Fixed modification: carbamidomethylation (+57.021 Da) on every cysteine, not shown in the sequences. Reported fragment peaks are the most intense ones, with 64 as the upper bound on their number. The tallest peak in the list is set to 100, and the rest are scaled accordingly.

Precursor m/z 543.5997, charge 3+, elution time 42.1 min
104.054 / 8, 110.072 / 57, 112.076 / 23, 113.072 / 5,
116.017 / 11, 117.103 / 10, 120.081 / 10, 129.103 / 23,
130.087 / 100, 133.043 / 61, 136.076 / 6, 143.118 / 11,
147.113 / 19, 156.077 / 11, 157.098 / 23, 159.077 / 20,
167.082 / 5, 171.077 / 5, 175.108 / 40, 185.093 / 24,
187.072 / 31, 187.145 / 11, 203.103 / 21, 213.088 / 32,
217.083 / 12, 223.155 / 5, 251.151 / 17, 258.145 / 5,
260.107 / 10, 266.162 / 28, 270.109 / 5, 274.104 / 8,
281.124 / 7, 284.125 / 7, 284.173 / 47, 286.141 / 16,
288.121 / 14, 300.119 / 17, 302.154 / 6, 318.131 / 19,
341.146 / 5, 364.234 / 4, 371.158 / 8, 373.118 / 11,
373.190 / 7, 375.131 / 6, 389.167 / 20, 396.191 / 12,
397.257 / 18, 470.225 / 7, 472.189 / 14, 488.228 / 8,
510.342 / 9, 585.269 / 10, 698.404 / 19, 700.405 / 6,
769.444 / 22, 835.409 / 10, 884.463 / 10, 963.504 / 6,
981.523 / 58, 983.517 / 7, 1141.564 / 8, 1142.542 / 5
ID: TTDAVCPDAGMILHK
Probability correct: 0.99
Calculated mass: 1627.7698 Da
Error: +4.6 ppm
Cleavages seen: 11 of 14
Protein match: thymidine phosphorylase (HMPREF9195_00542, A0AA87TFQ6)
Location: 373-387
Measured neutral mass: 1627.777 Da
Fragment annotation: imm(M) 104.054; imm(H) 110.072; y(1)-H2O 129.103; y(1)-NH3 130.087; imm(C(cam)) 133.043; y(1) 147.113; int. DA-CO 159.077; a(2) 175.108; b(2)-H2O 185.093; int. DA 187.072; b(2) 203.103; int. PD 213.088; int. TD 217.083; int. LH-CO 223.155; int. LH 251.151; int. VC 260.107; y(2)-H2O 266.162; int. TDA-H2O 270.109; int. PDA 284.125; y(2) 284.173; int. DAV 286.141; int. TDA 288.121; b(3)-H2O 300.119; int. GMI 302.154; b(3) 318.131; int. PDAG 341.146; int. ILH 364.234; b(4)-H2O 371.158; int. CPD 373.118; int. AGMI 373.190; int. DAGM 375.131; b(4) 389.167; y(3) 397.257; b(5)-H2O 470.225; int. VCPD 472.189; y(4) 510.342; int. PDAGMI 585.269; y(6) 698.404; y(7) 769.444; y(8) 884.463; y(9)-H2O 963.504; y(9) 981.523

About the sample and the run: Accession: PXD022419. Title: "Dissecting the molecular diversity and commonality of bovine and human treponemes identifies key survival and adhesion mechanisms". Recorded for this sample: organism: Treponema sp. T19; material: cell pellet. The protease used was trypsin. Instrument | Q Exactive.